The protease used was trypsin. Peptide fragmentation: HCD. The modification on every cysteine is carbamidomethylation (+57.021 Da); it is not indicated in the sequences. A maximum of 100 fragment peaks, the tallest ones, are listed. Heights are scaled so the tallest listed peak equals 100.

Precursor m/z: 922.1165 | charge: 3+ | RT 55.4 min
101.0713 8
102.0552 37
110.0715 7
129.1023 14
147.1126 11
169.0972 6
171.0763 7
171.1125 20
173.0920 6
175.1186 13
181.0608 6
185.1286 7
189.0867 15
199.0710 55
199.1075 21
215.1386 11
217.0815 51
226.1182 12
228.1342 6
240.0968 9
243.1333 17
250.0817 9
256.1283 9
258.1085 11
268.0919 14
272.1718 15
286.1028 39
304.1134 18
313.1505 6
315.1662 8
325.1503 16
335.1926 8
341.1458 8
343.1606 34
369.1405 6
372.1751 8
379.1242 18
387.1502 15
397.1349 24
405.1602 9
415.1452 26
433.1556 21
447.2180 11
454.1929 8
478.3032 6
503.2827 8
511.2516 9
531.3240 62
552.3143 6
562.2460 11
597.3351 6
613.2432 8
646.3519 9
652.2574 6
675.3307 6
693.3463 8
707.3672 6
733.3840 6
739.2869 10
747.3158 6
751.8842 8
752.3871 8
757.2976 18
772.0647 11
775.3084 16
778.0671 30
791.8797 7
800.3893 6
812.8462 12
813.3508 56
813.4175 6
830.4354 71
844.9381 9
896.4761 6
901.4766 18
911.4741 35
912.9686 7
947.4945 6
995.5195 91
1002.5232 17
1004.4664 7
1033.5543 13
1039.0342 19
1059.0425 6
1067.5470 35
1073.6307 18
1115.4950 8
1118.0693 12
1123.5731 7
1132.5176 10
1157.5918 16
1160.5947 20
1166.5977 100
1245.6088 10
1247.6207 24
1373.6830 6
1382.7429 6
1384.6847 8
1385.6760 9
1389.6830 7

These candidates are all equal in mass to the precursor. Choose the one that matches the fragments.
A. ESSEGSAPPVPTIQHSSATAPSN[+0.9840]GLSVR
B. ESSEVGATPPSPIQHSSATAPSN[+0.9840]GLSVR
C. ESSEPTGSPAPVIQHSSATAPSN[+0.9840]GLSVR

C, i.e. ESSEPTGSPAPVIQHSSATAPSN[+0.9840]GLSVR. Match counts for b and y ions: 16 for A, 15 for B and 21 for C.

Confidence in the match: 0.99
Marked peaks: immonium Q 101.07, a_1 102.06, immonium H 110.07, PA internal 169.10, GL internal 171.11, AT internal 173.09, y_1 175.12, a_2 189.09, b_2-H2O 199.07, PT internal 199.11, b_2 217.08, PTG internal 256.13, b_3-H2O 286.10, b_3 304.11, GSPA internal 313.15, y_6-NH3 2+ 315.17, PTGS internal 343.16, a_4 405.16, b_4-H2O 415.15, b_4 433.16, PAPVI internal 478.30, PTGSPA internal 511.25, y_5 531.32, b_6-H2O 613.24, y_6 646.35, y_7 733.38, a_8 747.32, b_8-H2O 757.30, b_8 775.31, y_16 2+ 813.42, y_8 830.44, y_9 901.48, y_18 2+ 911.47, y_20 2+ 995.52, y_10 1002.52, y_21 2+ 1039.03, y_22-NH3 2+ 1059.04, y_22 2+ 1067.55, y_23 2+ 1118.07, y_24-H2O 2+ 1157.59, y_12 1160.59, y_24 2+ 1166.60, y_13 1247.62, y_14 1384.68, y_14 isotope 1385.68